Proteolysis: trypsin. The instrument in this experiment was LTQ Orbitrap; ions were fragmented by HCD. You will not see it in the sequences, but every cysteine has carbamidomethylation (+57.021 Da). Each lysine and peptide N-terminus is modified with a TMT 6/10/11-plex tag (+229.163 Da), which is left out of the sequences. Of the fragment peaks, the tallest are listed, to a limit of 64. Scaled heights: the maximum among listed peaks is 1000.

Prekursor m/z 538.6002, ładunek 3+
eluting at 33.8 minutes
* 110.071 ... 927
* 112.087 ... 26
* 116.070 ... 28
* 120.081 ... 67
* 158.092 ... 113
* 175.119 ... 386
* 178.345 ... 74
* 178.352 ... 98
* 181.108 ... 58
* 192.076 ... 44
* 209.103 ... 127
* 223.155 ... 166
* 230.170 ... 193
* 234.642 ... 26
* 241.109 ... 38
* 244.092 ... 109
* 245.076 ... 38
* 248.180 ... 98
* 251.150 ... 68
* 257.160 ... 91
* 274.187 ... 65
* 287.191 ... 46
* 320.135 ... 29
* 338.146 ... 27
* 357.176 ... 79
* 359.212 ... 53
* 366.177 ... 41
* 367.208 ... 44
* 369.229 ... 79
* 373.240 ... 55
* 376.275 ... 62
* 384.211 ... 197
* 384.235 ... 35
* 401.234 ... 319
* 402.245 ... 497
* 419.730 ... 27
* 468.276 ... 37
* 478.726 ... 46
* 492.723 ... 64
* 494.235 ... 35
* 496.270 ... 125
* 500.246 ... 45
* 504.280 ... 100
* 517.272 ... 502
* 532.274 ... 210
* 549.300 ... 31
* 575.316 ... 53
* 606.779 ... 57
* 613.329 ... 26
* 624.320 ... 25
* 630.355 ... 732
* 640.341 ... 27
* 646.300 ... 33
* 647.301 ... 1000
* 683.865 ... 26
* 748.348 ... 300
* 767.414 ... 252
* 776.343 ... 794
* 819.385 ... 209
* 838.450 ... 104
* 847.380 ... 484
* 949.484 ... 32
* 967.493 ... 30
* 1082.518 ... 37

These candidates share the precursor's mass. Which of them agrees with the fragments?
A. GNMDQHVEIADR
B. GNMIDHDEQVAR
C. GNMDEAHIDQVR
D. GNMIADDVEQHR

Answer: C

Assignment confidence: 0.99
Fragment matches: y1 = 175.12, y2 = 274.19, y3 = 402.25, y4 = 517.27, y5 = 630.36, y6 = 767.41, y6^2 = 384.21, y7 = 838.45, y7^2 = 419.73, y8 = 967.49, y9 = 1082.52, b1 = 287.19, b2 = 401.23, b3 = 532.27, b4 = 647.30, b5 = 776.34, b6 = 847.38, b7^2 = 492.72, b9^2 = 606.78, y1-NH3 = 158.09, y2-NH3 = 257.16, y3-H2O = 384.24, y4-NH3 = 500.25, y5-NH3 = 613.33, y8-H2O = 949.48, a2 = 373.24, a3 = 504.28, a5 = 748.35, a6 = 819.39, internal-AH-CO = 181.11, internal-AH = 209.10, internal-HI-CO = 223.16, internal-DQ = 244.09, internal-DE = 245.08, internal-HI = 251.15, internal-EAH-H2O = 320.14, internal-EAH = 338.15, internal-IDQ = 357.18, internal-HID = 366.18, internal-HIDQ = 494.24, immonium H = 110.07, immonium R-NH3 = 112.09, whole tag = 230.17